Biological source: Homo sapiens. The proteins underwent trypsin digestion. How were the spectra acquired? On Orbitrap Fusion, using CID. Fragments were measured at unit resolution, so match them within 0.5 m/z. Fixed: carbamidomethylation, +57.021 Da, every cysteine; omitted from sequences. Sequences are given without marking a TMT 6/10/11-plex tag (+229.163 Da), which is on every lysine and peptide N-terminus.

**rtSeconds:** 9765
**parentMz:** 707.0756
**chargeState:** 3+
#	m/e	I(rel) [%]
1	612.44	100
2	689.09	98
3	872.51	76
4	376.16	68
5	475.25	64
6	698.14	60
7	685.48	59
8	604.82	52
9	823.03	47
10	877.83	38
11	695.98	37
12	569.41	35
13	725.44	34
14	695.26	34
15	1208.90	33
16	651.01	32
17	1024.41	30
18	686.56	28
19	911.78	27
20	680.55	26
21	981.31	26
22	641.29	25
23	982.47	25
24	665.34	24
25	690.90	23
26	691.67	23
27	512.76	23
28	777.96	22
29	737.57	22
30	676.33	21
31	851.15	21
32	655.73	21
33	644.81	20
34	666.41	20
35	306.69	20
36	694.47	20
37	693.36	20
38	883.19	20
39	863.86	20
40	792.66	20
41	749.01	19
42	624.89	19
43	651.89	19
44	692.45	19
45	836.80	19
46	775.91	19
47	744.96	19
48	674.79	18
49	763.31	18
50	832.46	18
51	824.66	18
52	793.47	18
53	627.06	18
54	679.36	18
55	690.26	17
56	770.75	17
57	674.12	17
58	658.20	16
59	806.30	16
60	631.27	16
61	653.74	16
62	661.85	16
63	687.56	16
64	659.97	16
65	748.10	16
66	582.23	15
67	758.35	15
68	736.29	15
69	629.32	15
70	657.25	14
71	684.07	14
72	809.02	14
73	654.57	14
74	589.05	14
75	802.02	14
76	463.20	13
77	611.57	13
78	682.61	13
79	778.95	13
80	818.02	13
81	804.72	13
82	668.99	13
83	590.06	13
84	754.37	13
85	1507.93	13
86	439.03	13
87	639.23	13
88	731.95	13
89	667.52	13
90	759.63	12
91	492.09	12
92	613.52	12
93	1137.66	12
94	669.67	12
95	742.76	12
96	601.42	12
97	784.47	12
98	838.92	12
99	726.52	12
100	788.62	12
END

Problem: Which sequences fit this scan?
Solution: VNFSEAFIAWIHVK
Estimated probability: 99%

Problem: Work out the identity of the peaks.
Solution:
- 612.44: y3
- 689.09: b10-H2O(2+)
- 872.51: b13(2+)
- 376.16: y1
- 475.25: y2
- 698.14: b10(2+)
- 604.82: b9(2+)
- 823.03: b12(2+)
- 569.41: b8(2+)
- 725.44: y4
- 1024.41: b7
- 512.76: b7(2+)
- 806.30: b5
- 754.37: b11(2+)
- 1507.93: b11
- 613.52: y3 M+1
- 1137.66: b8
- 838.92: y12(2+)
- 726.52: y4 M+1

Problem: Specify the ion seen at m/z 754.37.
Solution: At m/z 754.37: b11(2+), corresponding to the first 11 residues (VNFSEAFIAWI), charge 2+.